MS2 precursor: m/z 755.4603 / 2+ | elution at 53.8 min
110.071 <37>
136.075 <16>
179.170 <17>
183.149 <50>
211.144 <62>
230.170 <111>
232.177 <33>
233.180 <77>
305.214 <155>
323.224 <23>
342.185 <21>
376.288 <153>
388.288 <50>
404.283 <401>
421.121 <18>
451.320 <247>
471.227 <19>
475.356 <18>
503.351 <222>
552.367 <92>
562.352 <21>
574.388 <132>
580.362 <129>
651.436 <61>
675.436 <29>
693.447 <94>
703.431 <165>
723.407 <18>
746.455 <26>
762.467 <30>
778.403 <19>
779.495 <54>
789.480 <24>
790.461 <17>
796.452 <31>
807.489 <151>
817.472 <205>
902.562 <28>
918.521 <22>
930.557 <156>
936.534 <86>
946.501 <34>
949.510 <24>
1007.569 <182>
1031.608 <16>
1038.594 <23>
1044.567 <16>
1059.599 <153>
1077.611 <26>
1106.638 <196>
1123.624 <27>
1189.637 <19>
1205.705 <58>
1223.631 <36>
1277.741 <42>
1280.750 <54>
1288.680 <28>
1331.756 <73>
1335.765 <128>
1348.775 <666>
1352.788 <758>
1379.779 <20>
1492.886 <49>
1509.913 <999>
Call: (+304.21)-VVAENLEK(+304.21)
Estimated confidence: near certain
Next best: none
Formula: C55[13C]14H118N12[15N]4O20
Precursor error: +0.1 ppm
Intensity explained: 58%
Backbone bonds with an ion: 7 of 7
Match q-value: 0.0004
Protein: Beclin-1 (Becn1, Q91XJ1)
Location: 205-212
Measured neutral mass: 1508.906 Da
Order taken from the database: none
Explained peaks: intact tag (305.214) | a(1) (376.288) | b(1) (404.283) | y(1) (451.320) | a(2) (475.356) | b(2) (503.351) | y(2)-H2O (562.352) | b(3) (574.388) | y(2) (580.362) | y(3)-H2O (675.436) | y(3) (693.447) | b(4) (703.431) | p-H2O++ (746.455) | y(4)-H2O (789.480) | y(4)-NH3 (790.461) | y(4) (807.489) | b(5) (817.472) | a(6) (902.562) | y(5)-H2O (918.521) | b(6) (930.557) | y(5) (936.534) | y(6) (1007.569) | a(7) (1031.608) | b(7) (1059.599) | y(7) (1106.638) | p (1509.913)

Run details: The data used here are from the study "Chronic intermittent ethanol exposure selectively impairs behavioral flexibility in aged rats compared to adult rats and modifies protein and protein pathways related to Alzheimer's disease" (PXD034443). Sample from Rattus norvegicus. Conditions of this sample: material: hippocampus; time: aged (70 weeks old at start); tmt mix: ethanol gavage and water gavage rats; fraction: 1. Protease used: trypsin. Tandem mass spectra were obtained on Q Exactive HF.